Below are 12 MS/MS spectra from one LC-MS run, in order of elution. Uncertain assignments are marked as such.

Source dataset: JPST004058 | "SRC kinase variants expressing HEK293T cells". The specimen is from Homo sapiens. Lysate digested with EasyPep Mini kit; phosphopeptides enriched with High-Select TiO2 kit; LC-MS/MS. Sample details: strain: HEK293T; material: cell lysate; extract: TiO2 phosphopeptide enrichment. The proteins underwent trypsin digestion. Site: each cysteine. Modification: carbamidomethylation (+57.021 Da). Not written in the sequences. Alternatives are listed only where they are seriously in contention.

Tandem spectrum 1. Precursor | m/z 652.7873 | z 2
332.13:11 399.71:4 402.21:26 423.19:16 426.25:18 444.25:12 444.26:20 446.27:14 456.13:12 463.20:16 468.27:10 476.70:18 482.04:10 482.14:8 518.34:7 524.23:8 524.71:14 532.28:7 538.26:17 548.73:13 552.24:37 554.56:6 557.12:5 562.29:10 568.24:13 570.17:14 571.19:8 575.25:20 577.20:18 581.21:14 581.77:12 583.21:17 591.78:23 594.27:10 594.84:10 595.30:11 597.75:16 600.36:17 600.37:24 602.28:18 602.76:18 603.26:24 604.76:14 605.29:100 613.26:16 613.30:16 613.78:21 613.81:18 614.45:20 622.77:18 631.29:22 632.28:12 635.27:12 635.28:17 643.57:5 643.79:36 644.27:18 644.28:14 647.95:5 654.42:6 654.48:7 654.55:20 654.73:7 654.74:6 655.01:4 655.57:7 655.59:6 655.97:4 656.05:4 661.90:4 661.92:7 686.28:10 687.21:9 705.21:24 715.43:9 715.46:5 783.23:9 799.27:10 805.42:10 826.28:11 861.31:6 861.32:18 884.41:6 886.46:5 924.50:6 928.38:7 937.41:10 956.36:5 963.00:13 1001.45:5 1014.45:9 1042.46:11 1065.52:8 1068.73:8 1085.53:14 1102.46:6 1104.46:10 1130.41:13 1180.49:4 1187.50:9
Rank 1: TTGY[+79.9663]SDRPTAR
Match probability: 0.55
Close rivals: TTGYS[+79.9663]DRPTAR - 0.20; T[+79.9663]TGYSDRPTAR - 0.10
Assigned peaks for the first candidate: 643.79 -> p-H2O++ | 705.21 -> b6 | 444.26 -> y4 | 644.27 -> p-NH3++ | 426.25 -> y4-H2O | 600.36 -> y5 | 687.21 -> b6-H2O | 861.31 -> b7 | 1102.46 -> y9

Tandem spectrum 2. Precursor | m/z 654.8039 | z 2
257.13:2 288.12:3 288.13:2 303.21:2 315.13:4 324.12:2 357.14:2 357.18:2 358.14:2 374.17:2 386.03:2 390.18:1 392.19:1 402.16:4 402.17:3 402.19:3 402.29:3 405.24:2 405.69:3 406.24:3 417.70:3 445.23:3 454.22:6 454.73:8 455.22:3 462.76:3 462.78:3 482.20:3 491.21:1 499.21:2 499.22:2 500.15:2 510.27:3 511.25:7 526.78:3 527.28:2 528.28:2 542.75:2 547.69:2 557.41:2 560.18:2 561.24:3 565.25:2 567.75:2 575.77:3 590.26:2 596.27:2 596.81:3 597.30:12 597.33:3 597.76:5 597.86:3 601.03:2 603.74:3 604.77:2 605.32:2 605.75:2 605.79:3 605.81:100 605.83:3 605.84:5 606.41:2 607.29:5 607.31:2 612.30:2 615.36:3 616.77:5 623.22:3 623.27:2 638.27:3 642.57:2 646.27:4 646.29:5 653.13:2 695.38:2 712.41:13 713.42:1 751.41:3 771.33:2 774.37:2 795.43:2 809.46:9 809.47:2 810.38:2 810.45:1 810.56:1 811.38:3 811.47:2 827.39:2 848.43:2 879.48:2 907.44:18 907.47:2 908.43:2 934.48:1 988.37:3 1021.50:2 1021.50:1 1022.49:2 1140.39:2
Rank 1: SAENPPS[+79.9663]GSVRK
Match probability: 0.55
Close rivals: SAENPPSGS[+79.9663]VRK - 0.45
Assigned peaks for the first candidate: 605.81 -> p-H3PO4++ | 907.44 -> y8 | 712.41 -> y7-H3PO4 | 809.46 -> y8-H3PO4 | 511.25 -> y9++ | 454.22 -> y8++ | 646.29 -> p-NH3++ | 402.16 -> b4 | 315.13 -> int AEN | 615.36 -> y6-H3PO4 | 405.69 -> y7++ | 575.77 -> y10++ | 402.29 -> y3 | 988.37 -> b10-H2O | 288.12 -> b3 | 526.78 -> y10-H3PO4++ | 405.24 -> y8-H3PO4++ | 810.38 -> y7 | 596.27 -> b6 | 374.17 -> a4 | 499.21 -> b5 | 303.21 -> y2 | 1021.50 -> y9

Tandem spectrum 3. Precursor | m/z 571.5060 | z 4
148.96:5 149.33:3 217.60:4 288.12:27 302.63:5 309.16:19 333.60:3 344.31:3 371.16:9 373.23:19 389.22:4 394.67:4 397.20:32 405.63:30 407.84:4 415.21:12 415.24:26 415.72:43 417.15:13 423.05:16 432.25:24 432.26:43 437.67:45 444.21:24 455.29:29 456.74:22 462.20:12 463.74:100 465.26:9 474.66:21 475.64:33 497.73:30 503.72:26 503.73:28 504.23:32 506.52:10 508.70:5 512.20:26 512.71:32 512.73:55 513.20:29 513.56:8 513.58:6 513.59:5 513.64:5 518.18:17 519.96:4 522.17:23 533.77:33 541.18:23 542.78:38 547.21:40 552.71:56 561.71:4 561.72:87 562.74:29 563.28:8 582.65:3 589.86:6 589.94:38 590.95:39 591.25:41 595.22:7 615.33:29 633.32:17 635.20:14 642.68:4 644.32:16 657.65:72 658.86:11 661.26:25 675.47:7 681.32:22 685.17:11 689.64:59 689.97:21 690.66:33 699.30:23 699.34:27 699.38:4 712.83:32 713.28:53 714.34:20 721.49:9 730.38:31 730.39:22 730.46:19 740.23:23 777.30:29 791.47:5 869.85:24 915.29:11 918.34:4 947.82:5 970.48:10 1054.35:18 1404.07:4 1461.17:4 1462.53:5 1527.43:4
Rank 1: S[+79.9663]EPSDHSRHSPQQPSNGSLR
Match probability: 0.45
Close rivals: SEPSDHSRHS[+79.9663]PQQPSNGSLR - 0.25; SEPS[+79.9663]DHSRHSPQQPSNGSLR - 0.10; SEPSDHS[+79.9663]RHSPQQPSNGSLR - 0.10
Assigned peaks for the first candidate: 713.28 -> b12++ | 432.26 -> y4 | 533.77 -> y10-NH3++ | 777.30 -> b13++ | 615.33 -> y6-H2O | 730.39 -> y7 | 633.32 -> y6 | 563.28 -> y15+++

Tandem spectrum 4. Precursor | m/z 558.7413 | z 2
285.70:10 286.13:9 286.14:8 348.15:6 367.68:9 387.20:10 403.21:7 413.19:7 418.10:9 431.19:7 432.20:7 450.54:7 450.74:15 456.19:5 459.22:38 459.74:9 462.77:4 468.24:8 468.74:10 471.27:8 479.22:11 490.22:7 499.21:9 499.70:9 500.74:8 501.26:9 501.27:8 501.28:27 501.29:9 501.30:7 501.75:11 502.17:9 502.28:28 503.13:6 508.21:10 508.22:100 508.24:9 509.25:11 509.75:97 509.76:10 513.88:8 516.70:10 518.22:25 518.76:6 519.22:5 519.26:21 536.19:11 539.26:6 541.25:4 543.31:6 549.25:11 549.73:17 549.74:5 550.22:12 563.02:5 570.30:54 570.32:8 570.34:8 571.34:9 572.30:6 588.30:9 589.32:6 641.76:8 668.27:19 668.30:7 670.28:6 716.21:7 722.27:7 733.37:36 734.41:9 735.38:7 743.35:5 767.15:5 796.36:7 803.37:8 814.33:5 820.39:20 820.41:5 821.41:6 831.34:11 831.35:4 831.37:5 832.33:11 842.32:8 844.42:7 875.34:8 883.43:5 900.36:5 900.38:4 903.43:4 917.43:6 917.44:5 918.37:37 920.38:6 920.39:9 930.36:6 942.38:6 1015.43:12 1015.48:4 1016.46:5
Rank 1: TPSYS[+79.9663]PTQR
Match probability: 0.95
Close rivals: n/a
Modified residues: phosphorylation on S5
Chemical formula: C44H70N13O19P
Matched intensity: 48%
Cleavages seen: 5 of 8
Assigned peaks: 508.22 -> y8++ | 509.75 -> p-H3PO4++ | 570.30 -> y5-H3PO4 | 459.22 -> y8-H3PO4++ | 918.37 -> y7 | 733.37 -> y6-H3PO4 | 518.22 -> b5-H3PO4 | 820.39 -> y7-H3PO4 | 668.27 -> y5 | 549.73 -> p-H2O++ | 1015.43 -> y8 | 550.22 -> p-NH3++ | 832.33 -> y6 isotope | 831.34 -> y6 | 387.20 -> y3-NH3 | 499.70 -> y8-NH3++ | 418.10 -> int SYS[+79.9663] | 499.21 -> y8-H2O++ | 501.27 -> y4 | 286.14 -> b3 | 431.19 -> b4-H2O | 348.15 -> int PSY | 917.44 -> y8-H3PO4 | 900.36 -> y7-H2O

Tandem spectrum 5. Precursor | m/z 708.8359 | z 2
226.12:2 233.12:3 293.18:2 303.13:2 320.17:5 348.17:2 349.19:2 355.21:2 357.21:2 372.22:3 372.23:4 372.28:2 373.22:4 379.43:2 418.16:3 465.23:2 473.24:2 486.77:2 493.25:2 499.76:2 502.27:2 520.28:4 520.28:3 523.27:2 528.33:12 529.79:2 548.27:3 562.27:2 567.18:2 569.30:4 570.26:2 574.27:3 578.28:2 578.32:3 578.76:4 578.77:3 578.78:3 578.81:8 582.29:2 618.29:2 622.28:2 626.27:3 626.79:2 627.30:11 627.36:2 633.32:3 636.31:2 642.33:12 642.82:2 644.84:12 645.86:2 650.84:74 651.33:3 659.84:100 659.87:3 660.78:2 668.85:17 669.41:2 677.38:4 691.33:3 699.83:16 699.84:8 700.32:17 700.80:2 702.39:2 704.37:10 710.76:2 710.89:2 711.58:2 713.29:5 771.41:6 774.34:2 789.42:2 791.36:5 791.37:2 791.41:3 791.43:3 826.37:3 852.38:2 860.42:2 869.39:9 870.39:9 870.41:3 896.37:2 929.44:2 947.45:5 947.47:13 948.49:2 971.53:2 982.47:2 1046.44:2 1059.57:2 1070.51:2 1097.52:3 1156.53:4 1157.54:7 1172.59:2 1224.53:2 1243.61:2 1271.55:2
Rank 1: no peptide assigned

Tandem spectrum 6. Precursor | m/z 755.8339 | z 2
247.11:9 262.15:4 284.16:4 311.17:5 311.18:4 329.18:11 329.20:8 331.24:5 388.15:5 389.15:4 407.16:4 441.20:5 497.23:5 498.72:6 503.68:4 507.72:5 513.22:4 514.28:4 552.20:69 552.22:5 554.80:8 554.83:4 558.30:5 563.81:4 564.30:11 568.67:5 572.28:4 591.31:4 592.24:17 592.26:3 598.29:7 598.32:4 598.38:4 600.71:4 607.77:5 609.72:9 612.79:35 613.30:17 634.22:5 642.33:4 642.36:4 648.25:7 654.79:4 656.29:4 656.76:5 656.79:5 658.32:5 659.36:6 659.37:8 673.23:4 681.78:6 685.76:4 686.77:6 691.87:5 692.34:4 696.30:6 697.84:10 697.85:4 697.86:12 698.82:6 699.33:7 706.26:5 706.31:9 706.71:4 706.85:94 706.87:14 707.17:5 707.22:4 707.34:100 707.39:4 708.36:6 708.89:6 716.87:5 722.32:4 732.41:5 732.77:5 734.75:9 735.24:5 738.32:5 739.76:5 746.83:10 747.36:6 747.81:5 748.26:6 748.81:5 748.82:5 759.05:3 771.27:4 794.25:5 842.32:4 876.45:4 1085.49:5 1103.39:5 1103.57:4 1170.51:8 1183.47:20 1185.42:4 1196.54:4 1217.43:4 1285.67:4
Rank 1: GNDPLTSS[+79.9663]PGRSSR
Match probability: 0.55
Close rivals: GNDPLTS[+79.9663]SPGRSSR - 0.25; GNDPLT[+79.9663]SSPGRSSR - 0.05
Assigned peaks for the first candidate: 706.85 -> p-H3PO4++ | 612.79 -> y11++ | 746.83 -> p-H2O++ | 598.29 -> b6 | 498.72 -> y9-H2O++ | 659.36 -> y6 | 507.72 -> y9++ | 497.23 -> b5 | 311.18 -> int PGR | 642.33 -> y6-NH3 | 262.15 -> y2 | 563.81 -> y11-H3PO4++

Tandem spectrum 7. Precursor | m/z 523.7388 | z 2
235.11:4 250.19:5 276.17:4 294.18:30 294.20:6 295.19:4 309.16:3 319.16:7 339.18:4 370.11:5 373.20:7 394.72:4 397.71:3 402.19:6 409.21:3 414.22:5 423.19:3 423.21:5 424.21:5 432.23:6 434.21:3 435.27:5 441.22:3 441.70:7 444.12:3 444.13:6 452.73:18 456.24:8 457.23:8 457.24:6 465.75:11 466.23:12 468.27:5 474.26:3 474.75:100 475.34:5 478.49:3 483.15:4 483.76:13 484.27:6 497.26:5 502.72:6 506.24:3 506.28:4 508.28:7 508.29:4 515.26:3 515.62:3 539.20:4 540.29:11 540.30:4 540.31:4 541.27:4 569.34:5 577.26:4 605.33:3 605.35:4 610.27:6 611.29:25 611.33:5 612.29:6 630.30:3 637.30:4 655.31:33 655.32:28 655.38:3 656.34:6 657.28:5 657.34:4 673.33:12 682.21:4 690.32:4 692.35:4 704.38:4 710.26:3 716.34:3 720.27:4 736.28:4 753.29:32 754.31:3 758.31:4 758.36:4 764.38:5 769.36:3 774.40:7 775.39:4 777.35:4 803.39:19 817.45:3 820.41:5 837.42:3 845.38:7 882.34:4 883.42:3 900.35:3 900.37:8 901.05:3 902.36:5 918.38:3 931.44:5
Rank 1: NRTS[+79.9663]VDFK
Match probability: 0.65
Close rivals: NRT[+79.9663]SVDFK - 0.30
Assigned peaks for the first candidate: 474.75 -> p-H3PO4++ | 655.31 -> b6-H3PO4 | 753.29 -> b6 | 294.18 -> y2 | 540.29 -> b5-H3PO4 | 900.37 -> b7 | 508.28 -> y4 | 539.20 -> b4 | 483.15 -> int TS[+79.9663]VD | 276.17 -> y2-H2O | 758.31 -> y6-H2O | 882.34 -> b7-H2O | 409.21 -> y3 | 441.22 -> b4-H3PO4

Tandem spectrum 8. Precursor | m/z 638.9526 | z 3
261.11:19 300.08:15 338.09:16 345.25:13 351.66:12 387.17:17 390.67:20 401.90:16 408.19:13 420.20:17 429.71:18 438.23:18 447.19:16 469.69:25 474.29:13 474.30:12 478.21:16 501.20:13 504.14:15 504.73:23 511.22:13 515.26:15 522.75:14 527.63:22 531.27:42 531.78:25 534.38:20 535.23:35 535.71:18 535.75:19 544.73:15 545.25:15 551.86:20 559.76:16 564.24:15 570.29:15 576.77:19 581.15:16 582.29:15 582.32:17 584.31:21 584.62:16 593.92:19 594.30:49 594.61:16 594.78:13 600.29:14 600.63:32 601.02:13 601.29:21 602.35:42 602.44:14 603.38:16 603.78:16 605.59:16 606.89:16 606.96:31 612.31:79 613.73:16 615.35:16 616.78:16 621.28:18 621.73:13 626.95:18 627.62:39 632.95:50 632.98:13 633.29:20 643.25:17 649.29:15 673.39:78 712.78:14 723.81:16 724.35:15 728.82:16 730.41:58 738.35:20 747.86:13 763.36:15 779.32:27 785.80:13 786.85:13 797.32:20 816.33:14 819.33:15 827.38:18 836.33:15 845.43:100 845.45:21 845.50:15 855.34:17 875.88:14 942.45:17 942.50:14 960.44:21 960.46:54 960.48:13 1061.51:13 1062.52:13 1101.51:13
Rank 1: ERGSS[+79.9663]LSGTDDGAQEVVK
Match probability: 0.60
Close rivals: ERGS[+79.9663]SLSGTDDGAQEVVK - 0.35
Assigned peaks for the first candidate: 845.43 -> y8 | 612.31 -> b6-H3PO4 | 673.39 -> y6 | 730.41 -> y7 | 960.46 -> y9 | 632.95 -> p-H2O+++ | 602.35 -> y5 | 531.27 -> y10++ | 779.32 -> b7-H2O | 797.32 -> b7 | 535.71 -> b10++ | 942.45 -> y9-H2O | 836.33 -> b8-H2O | 522.75 -> y10-NH3++ | 474.29 -> y4 | 594.78 -> y12-NH3++ | 786.85 -> y15++ | 785.80 -> b15++ | 621.73 -> b12++ | 1062.52 -> y10 isotope | 1101.51 -> y11-NH3 | 1061.51 -> y10 | 345.25 -> y3

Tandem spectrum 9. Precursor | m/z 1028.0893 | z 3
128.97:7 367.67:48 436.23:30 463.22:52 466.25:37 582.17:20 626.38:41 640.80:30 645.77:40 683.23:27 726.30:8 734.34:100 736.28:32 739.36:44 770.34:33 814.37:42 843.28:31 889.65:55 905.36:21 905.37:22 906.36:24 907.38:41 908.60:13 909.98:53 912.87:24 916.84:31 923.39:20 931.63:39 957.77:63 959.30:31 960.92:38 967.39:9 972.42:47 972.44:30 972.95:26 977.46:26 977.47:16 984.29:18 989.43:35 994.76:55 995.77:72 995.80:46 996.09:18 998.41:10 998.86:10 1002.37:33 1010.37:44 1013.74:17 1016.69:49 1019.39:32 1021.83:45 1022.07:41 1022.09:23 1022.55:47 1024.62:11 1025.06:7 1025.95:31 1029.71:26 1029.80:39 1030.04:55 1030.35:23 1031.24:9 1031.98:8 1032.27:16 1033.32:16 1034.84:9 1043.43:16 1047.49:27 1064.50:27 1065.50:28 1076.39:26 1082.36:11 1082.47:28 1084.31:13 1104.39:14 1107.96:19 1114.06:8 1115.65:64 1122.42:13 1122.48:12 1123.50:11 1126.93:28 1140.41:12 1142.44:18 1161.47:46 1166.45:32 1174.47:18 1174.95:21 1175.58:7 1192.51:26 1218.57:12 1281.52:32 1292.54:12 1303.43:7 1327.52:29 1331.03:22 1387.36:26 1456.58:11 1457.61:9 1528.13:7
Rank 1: EDKS[+79.9663]PSEESAPTTS[+79.9663]PESVSGSVPSSGSSGR
Match probability: 0.30
Close rivals: EDKS[+79.9663]PSEESAPTTSPES[+79.9663]VSGSVPSSGSSGR - 0.05
Assigned peaks for the first candidate: 734.34 -> y8 | 463.22 -> y5 | 367.67 -> y8++ | 1166.45 -> b22-NH3++ | 916.84 -> b16++ | 1065.50 -> y12 isotope | 1064.50 -> y12 | 1022.09 -> p-H2O+++ | 1174.95 -> b22++ | 923.39 -> y19++ | 977.47 -> y11 | 1122.42 -> b10-H2O | 1140.41 -> b10

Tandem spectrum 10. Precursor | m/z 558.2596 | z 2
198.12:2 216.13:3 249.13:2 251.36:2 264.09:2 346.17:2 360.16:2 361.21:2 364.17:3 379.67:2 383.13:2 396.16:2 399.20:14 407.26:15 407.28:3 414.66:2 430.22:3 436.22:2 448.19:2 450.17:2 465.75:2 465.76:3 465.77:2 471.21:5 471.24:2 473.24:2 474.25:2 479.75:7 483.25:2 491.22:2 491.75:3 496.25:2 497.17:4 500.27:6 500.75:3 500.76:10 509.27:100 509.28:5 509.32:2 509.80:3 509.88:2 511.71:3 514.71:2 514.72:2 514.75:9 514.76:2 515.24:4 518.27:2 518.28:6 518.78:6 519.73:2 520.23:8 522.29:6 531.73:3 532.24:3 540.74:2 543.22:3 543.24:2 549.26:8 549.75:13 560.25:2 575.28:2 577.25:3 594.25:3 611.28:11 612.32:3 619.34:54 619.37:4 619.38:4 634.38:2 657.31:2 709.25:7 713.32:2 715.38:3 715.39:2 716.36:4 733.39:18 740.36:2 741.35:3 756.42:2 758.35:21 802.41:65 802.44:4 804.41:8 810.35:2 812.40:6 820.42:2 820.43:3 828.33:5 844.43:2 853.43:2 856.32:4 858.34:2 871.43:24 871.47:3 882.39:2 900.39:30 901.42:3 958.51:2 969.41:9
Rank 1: SKS[+79.9663]NPDFLK
Match probability: 0.99
Close rivals: n/a
Modified residues: phosphorylation on S3
Chemical formula: C46H75N12O18P
Matched intensity: 66%
Cleavages seen: 8 of 8
Assigned peaks: 509.27 -> p-H3PO4++ | 802.41 -> y7-H3PO4 | 619.34 -> y5 | 900.39 -> y7 | 871.43 -> b8-H3PO4 | 758.35 -> b7-H3PO4 | 733.39 -> y6 | 407.26 -> y3 | 399.20 -> b4-H3PO4 | 549.75 -> p-NH3++ | 611.28 -> b6-H3PO4 | 514.75 -> y8++ | 969.41 -> b8 | 549.26 -> p-H2O++ | 709.25 -> b6 | 522.29 -> y4 | 716.36 -> y6-NH3 | 497.17 -> b4 | 856.32 -> b7 | 715.38 -> y6-H2O | 436.22 -> b8-H3PO4++ | 496.25 -> b5-H3PO4 | 465.75 -> y8-H3PO4++ | 379.67 -> b7-H3PO4++ | 360.16 -> int PDF | 383.13 -> b3 | 882.39 -> y7-H2O

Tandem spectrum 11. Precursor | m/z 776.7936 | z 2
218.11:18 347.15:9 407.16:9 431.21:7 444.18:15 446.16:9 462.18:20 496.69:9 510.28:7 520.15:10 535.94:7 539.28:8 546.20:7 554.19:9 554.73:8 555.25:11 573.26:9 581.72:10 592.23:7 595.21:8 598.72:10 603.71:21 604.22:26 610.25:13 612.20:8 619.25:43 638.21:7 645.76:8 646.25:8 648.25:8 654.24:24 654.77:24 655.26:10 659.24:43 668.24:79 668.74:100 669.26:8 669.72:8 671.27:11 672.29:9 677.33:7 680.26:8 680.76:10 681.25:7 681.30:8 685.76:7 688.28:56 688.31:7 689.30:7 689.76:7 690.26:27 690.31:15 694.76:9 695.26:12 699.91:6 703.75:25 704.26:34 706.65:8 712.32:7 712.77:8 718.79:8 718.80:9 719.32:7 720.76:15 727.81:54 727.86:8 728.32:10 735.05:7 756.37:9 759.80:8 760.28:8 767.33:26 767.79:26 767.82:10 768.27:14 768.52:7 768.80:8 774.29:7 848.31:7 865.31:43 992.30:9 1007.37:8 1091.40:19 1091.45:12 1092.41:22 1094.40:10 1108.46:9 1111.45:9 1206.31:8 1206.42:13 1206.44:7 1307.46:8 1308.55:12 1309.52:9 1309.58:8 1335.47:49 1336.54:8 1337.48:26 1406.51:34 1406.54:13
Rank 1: LTWHS[+79.9663]CPEDEAQ
Match probability: 0.90
Close rivals: LT[+79.9663]WHSCPEDEAQ - 0.10
Modified residues: phosphorylation on S5
Chemical formula: C62H90N17O26PS
Matched intensity: 56%
Cleavages seen: 7 of 11
Assigned peaks for the first candidate: 668.74 -> b10++ isotope | 668.24 -> b10++ | 688.28 -> y6 | 727.81 -> p-H3PO4++ | 1335.47 -> b10 | 865.31 -> b6 | 659.24 -> b10-H2O++ | 619.25 -> b10-H3PO4++ | 1406.51 -> b11 | 604.22 -> b9++ isotope | 767.79 -> p-H2O++ | 767.33 -> b6-H3PO4 | 703.75 -> b11++ | 654.77 -> b11-H3PO4++ | 1092.41 -> b8 isotope | 603.71 -> b9++ | 462.18 -> y4 | 1091.40 -> b8 | 444.18 -> y4-H2O | 768.27 -> p-NH3++ | 1206.42 -> b9 | 695.26 -> b11-H2O++ isotope | 1308.55 -> b11-H3PO4 | 671.27 -> y11-H3PO4++ | 347.15 -> y3 | 694.76 -> b11-H2O++ | 1108.46 -> b9-H3PO4 | 554.73 -> b9-H3PO4++ | 669.72 -> y10++ | 848.31 -> y7 | 546.20 -> b8++

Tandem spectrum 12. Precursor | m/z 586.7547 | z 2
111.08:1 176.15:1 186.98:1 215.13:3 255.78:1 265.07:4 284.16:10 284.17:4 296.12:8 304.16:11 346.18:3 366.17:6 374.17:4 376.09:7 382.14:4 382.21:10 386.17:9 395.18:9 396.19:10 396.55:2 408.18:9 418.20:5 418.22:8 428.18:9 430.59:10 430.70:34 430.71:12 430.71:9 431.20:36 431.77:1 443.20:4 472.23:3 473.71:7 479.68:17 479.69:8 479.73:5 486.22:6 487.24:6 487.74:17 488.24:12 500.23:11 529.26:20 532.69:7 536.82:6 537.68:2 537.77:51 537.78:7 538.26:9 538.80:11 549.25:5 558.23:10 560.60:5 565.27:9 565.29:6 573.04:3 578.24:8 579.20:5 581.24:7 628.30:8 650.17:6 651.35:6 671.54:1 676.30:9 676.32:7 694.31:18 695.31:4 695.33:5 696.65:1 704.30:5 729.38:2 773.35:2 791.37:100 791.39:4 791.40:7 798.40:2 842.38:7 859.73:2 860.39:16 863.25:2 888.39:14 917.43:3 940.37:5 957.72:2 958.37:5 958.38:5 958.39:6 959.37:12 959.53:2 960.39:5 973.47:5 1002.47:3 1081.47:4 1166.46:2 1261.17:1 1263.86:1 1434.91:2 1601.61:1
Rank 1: TLS[+79.9663]PEFNER
Match probability: 0.99
Close rivals: n/a
Modified residues: phosphorylation on S3
Chemical formula: C47H74N13O20P
Matched intensity: 45%
Cleavages seen: 6 of 8
Assigned peaks: 791.37 -> y6 | 537.77 -> p-H3PO4++ | 431.20 -> y7-H3PO4++ isotope | 430.70 -> y7-H3PO4++ | 694.31 -> y5 | 479.68 -> y7++ | 860.39 -> y7-H3PO4 | 304.16 -> y2 | 284.16 -> b3-H3PO4 | 396.19 -> y6++ | 565.27 -> y4 | 676.30 -> y5-H2O | 578.24 -> p-NH3++ | 487.24 -> y8-H3PO4++ | 973.47 -> y8-H3PO4 | 418.20 -> y3 | 958.37 -> y7 | 940.37 -> y7-H2O | 382.14 -> b3 | 773.35 -> y6-H2O